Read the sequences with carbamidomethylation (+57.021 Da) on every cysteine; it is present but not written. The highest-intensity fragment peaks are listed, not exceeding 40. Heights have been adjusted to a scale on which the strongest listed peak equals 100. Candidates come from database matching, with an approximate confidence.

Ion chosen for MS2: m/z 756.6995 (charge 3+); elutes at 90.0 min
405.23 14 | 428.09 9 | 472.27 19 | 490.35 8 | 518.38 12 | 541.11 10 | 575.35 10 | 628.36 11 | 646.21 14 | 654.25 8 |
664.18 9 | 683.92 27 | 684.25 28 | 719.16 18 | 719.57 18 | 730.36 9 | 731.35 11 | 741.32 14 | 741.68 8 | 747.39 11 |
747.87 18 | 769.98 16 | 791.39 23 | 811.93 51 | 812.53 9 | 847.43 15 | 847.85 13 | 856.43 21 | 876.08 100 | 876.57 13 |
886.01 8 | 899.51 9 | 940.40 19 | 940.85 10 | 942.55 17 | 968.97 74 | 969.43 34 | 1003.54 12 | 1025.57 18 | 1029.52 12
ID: FAIGEGALPSNELLHPDAECK
Match probability: 0.90
Elemental formula: C99H154N26O33S
Monoisotopic mass: 2267.0892 Da
Precursor error: -5.5 ppm
Backbone bonds with an ion: 9 of 20
Source protein: C-type lectin domain-containing protein (AB1Y20_011435, A0AB34IPJ6)
Organism: Prymnesium parvum
Neutral mass: 2267.077 Da
Stretches of unproven order: F1-A2, L8-S10, N11-L13, L14-H15, P16-K21
Annotation:
- 472.27: b(10)++
- 518.38: b(5)
- 575.35: b(6)
- 628.36: b(7)-H2O
- 646.21: b(7)
- 684.25: y(19)+++
- 719.16: y(6)
- 741.32: b(8)-H2O
- 811.93: y(14)++
- 847.43: y(15)++
- 856.43: y(7) or b(9)
- 876.08: y(16)++
- 940.40: y(17)++
- 968.97: y(18)++
- 969.43: y(8)
- 1025.57: y(19)++

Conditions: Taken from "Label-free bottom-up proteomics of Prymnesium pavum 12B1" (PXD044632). Sample organism: Prymnesium parvum. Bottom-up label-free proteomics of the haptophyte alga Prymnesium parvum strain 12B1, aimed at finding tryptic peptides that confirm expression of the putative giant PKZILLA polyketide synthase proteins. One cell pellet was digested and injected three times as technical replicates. Enzymatic digestion was performed using trypsin. Instrument = Orbitrap Fusion; fragmentation = CID. Low-resolution MS/MS; allow 0.5 m/z on fragment masses.